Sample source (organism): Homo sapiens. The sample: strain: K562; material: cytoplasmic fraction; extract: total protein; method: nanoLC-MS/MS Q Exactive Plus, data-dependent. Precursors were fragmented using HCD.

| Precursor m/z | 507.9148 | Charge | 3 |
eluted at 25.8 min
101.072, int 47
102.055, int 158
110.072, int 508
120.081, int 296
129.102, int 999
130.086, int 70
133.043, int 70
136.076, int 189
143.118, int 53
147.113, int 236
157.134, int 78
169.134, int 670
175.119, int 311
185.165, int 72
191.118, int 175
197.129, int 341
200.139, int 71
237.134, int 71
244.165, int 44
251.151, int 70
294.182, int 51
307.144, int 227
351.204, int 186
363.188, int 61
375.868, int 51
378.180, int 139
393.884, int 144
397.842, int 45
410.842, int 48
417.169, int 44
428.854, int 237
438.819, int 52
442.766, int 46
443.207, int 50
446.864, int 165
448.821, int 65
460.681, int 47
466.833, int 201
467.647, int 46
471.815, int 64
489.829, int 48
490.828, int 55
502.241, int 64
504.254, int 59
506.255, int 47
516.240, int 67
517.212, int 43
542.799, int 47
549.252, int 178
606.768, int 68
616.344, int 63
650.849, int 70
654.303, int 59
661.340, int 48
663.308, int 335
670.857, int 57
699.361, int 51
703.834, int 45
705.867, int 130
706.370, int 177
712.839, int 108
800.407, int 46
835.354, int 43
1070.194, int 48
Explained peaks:
147.113 y1 +K
307.144 y2 +C(+57.02)
378.180 y3 +A
699.361 y6 +AHI
800.407 y7 +T
549.252 y9^2 +C(+57.02)H
606.768 y10^2 +D
663.308 y11^2 +L
712.839 y12^2 +V
197.129 b2 +PV
516.240 b9^2
129.102 y1-H2O
130.086 y1-NH3
654.303 y11-H2O^2
703.834 y12-H2O^2
169.134 a2
502.241 precursor-NH3^3
110.072 H immonium
133.043 C(cam) immonium
Assignment: PVLDC(+57.02)HTAHIAC(+57.02)K
Chance of being right: 0.50
Close rivals: PVIDC(+57.02)HTAHIAC(+57.02)K (0.50)